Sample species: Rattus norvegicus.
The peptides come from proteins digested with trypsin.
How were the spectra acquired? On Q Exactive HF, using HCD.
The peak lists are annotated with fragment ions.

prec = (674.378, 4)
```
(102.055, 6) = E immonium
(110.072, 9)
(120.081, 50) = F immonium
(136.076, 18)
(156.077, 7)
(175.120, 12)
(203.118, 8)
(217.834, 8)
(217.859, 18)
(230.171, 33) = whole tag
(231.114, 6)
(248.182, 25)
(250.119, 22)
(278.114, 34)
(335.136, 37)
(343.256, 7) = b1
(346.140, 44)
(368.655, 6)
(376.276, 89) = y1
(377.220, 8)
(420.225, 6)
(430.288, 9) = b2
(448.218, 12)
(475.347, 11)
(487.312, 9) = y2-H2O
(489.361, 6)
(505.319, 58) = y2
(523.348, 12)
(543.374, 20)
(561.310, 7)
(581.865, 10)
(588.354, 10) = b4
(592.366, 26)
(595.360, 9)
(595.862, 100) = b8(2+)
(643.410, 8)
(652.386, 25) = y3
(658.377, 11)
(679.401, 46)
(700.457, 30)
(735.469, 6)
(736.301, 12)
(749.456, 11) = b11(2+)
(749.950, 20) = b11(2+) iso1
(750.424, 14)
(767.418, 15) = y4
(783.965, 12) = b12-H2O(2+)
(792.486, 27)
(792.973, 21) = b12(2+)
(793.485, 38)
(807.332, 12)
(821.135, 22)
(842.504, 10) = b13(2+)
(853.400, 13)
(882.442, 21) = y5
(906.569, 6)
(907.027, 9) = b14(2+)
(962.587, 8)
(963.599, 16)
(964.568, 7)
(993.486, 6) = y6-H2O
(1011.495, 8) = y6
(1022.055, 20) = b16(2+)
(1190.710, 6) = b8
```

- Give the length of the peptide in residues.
  It has 19 residues.

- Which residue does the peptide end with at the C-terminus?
  K, lysine.

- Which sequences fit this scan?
  1. (+229.16)-LSSASTGK(+229.16)PPLSVEDDFEK(+229.16) (prob. 99%)

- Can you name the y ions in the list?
  y1, y2, y3, y4, y5 and y6.

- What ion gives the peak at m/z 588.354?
  For m/z 588.354, the assignment is b4: the first 4 residues (LSSA), charge 1+.